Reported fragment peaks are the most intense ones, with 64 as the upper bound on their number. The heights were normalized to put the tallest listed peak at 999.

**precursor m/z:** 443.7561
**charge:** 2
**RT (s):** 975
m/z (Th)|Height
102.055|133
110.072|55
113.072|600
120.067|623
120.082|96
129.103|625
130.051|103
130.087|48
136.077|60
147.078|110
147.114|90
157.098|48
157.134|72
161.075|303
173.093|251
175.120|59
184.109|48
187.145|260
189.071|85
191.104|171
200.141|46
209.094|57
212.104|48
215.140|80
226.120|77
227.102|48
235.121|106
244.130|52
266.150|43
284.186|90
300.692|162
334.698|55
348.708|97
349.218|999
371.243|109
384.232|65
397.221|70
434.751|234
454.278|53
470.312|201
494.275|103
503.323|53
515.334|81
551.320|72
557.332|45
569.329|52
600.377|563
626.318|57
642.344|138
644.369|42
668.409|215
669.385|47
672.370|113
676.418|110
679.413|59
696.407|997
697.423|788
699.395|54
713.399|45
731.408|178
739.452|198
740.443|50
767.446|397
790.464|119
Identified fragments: y1 +T at 120.067, y2 +A at 191.104, y6 at 672.370, b2 +TL at 215.140, b3 +R at 371.243, b4 +V at 470.312, b5++ +P at 284.186, b6 +E at 696.407, b6++ at 348.708, b7 +A at 767.446, y1-H2O at 102.055, y2-H2O at 173.093, a2 at 187.145, a6 at 668.409, a7 at 739.452, parent-H2O++ at 434.751
Top candidate: TLRVPEAT [98%]
Mods: none | Molecular formula: C38H67N11O13 | Precursor error: +6.4 ppm | Matched intensity: 38% | Cleavage: one end was not made by the enzyme | Order taken from the database: T1-L2

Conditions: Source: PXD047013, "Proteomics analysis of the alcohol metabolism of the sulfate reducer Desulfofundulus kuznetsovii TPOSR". This sample is of Desulfofundulus sp. TPOSR origin. Recorded for this sample: strain: TPOSR (DSM 110707); genome: GCF_011393055.1; material: cells; treatment: methanol (20 mM) as electron donor; time: mid-exponential phase. The peptides result from digestion with trypsin. For these measurements the instrument was Orbitrap Exploris 480 and fragmentation was done by HCD.